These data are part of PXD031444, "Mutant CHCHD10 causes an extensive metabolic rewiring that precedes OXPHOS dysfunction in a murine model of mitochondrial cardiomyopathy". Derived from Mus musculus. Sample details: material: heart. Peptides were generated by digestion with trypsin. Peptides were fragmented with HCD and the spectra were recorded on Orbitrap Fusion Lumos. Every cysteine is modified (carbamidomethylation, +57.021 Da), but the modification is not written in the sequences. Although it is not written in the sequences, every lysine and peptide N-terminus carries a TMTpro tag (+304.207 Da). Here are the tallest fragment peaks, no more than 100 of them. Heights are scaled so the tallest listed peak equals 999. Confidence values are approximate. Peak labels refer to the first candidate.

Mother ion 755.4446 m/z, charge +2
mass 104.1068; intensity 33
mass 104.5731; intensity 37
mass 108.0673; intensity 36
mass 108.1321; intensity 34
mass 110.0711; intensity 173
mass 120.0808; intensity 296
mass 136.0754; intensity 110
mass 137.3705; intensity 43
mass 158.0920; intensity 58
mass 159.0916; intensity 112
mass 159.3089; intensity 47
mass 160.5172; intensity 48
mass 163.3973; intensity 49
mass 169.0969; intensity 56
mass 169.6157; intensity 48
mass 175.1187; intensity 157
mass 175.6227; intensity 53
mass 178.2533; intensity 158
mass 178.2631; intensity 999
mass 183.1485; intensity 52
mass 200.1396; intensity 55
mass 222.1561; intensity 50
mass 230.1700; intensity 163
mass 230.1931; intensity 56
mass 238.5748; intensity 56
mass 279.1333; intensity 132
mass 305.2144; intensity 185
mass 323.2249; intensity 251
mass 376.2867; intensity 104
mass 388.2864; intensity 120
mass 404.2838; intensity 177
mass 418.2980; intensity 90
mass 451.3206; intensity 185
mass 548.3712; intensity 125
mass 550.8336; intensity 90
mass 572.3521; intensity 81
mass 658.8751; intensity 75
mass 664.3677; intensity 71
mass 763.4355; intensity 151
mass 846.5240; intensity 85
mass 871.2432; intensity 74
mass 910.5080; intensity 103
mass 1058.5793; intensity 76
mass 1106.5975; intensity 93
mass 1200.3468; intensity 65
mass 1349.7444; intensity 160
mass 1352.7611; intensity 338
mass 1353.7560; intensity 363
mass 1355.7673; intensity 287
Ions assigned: {"120.0808": "F immonium", "305.2144": "intact tag", "404.2838": "b1", "175.1187": "y1", "763.4355": "b4", "376.2867": "a1", "910.5080": "b5", "1106.5975": "y9", "846.5240": "y7", "664.3677": "b3", "158.0920": "y1-NH3"}
Best hit: VMEVFLAQLR
How sure: secure
Mods: only the fixed ones; Elemental formula: C63[13C]7H117N15[15N]2O17S; Monoisotopic mass: 1508.8710 Da; Mass error: +2.4 ppm; Explained intensity: 23%; Cleavages seen: 5 of 9; Order not shown by the fragments: M2-E3, L6-L9